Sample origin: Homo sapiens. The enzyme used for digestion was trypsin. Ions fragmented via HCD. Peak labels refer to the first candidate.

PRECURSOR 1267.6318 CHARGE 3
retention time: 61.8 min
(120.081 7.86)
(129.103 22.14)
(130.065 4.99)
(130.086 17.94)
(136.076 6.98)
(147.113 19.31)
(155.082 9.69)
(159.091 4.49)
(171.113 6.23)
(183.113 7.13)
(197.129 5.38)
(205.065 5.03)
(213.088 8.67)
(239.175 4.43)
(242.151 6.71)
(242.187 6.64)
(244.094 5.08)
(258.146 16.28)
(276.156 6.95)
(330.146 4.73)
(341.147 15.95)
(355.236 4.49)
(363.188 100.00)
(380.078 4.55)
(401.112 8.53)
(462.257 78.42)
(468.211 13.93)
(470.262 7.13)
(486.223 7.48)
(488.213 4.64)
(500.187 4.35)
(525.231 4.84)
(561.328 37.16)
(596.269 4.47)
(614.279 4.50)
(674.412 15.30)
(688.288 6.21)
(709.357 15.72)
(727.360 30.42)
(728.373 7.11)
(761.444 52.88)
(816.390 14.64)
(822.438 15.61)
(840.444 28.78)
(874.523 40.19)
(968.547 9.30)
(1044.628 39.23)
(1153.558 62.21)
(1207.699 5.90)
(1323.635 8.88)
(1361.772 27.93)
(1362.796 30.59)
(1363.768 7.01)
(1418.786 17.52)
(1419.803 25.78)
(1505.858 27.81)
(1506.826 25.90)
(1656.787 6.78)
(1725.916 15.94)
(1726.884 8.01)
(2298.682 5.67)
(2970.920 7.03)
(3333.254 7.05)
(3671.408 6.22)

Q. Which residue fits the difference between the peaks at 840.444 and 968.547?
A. The gap amounts to 128.103; the matching residue is lysine (K) at residue mass 128.095.

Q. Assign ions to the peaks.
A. imm F = 120.081; y_1-H2O = 129.103; y_1-NH3 = 130.086; imm Y = 136.076; y_1 = 147.113; int(GP) = 155.082; imm W = 159.091; b_2 = 171.113; int(M[+15.9949]G) = 205.065; int(PD) = 213.088; b_3 = 242.151; int(LK) = 242.187; int(DQ) = 244.094; y_2-H2O = 258.146; y_2 = 276.156; int(PDQ) = 341.147; int(AGLL) = 355.236; y_3 = 363.188; y_4 = 462.257; b_5-H2O = 468.211; b_5 = 486.223; int(PDQF) = 488.213; y_5 = 561.328; b_7-H2O = 596.269; b_7 = 614.279; y_6 = 674.412; b_8-H2O = 709.357; b_8 = 727.360; b_14^2 = 728.373; y_7 = 761.444; b_9-H2O = 822.438; b_9 = 840.444; y_8 = 874.523; b_10 = 968.547; y_10 = 1044.628; y_11 = 1207.699; y_13 = 1361.772; y_14 = 1418.786; y_17 = 1725.916

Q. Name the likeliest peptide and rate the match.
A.
1) LGAEDAGLLKPDQFAESWM[+15.9949]GYSGPGYGILSLVVSEK (98%)

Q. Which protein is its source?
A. Tectonin beta-propeller repeat-containing protein 2 (TECPR2, O15040), residues 786 to 821.

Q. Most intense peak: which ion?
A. m/z 363.188: y_3, the last 3 residues (SEK), charge 1+.

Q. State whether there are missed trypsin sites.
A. No site was missed.